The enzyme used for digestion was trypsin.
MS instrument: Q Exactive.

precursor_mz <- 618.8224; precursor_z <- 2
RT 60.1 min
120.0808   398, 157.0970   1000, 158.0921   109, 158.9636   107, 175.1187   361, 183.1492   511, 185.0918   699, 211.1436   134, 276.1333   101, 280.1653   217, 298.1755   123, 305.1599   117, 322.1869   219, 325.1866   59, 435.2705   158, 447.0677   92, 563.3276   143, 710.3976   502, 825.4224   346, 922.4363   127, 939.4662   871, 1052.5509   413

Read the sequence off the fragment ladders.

Taking the precursor at m/z 618.8224 with its charge of 2+, we get a neutral mass of 1235.630 Da.

y series, C-terminal end first, starting from the mass of water plus a proton (19.018):
y1 175.1187: +156.1009 = R
y2 322.1869: +147.0682 = F
y3 435.2705: +113.0836 = L/I
y4 563.3276: +128.0571 = Q
y5 710.3976: +147.0700 = F
y6 825.4224: +115.0248 = D
y7 939.4662: +114.0438 = N
y8 1052.5509: +113.0847 = L/I
MH+ exceeds the last y ion by 184.09, corresponding to a gap, perhaps P + S

From the N-terminus, the b series, with one proton (1.007) as its origin:
b2 185.0918: +184.0845 = a gap, perhaps P + S
b3 298.1755: +113.0837 = L/I

The steps fix (184.0845 Da)LNDFQLFR, where a mass stands for residues that they leave open. L = Leu or Ile.

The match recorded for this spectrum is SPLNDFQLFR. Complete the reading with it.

184.0845 Da is SP, whose residues add up to 184.085.
The peptide's calculated mass is 1235.630 Da.

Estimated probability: 99%
Fragment matches: {"y1 +R": 175.1187, "y2 +F": 322.1869, "y3 +L": 435.2705, "y4 +Q": 563.3276, "y5 +F": 710.3976, "y6 +D": 825.4224, "y7 +N": 939.4662, "y8 +L": 1052.5509, "b2 +SP": 185.0918, "b3 +L": 298.1755, "y1-NH3": 158.0921, "y2-NH3": 305.1599, "y7-NH3": 922.4363, "b3-H2O": 280.1653, "a2": 157.0970, "int. PL-CO": 183.1492, "int. PL": 211.1436, "int. FQ": 276.1333, "int. PLN": 325.1866, "immonium F": 120.0808}